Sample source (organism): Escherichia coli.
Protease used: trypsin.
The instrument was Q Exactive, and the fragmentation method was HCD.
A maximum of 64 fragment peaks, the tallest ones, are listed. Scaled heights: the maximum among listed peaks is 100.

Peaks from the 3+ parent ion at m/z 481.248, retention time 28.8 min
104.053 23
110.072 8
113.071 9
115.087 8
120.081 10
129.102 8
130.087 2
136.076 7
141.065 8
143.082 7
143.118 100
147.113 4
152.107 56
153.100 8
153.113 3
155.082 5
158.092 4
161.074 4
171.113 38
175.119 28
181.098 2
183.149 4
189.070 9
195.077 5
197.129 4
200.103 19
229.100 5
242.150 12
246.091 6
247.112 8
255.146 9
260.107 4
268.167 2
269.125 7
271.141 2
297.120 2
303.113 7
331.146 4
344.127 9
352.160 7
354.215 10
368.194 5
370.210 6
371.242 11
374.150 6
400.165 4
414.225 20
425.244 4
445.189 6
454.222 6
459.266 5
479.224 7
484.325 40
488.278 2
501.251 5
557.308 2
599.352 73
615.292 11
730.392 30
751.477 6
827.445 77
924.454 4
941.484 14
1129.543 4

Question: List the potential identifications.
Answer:
1) AVAAGMNPMDLK(cr)R, confident, 99%

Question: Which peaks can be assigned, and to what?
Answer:
104.053  immonium M
115.087  int. AA-CO
143.082  int. AA
143.118  a2
153.100  b2-H2O
158.092  y1-NH3
161.074  int. GM-CO
171.113  b2
175.119  y1
189.070  int. GM
200.103  int. AAG
229.100  int. PM
242.150  b3
246.091  int. MN
260.107  int. AGM
303.113  int. GMN
331.146  int. AAGM
344.127  int. PMD
354.215  y2-NH3
370.210  b5
371.242  y2
374.150  int. AGMN
400.165  int. GMNP
414.225  y6 2+
484.325  y3
501.251  b6
599.352  y4
615.292  b7
730.392  y5
827.445  y6
924.454  y7-NH3
941.484  y7
1129.543  y9

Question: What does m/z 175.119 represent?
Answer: m/z 175.119 = y1; the last residue (R), charge 1+.

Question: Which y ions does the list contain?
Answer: y1, y2, y3, y4, y5, y6, y7 and y9.

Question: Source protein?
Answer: Chaperonin GroEL (groEL, P0A6F7), residues 106 to 118.

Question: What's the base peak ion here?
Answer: The identity of the m/z 143.118 peak is a2: the first 2 residues (AV), charge 1+, minus CO.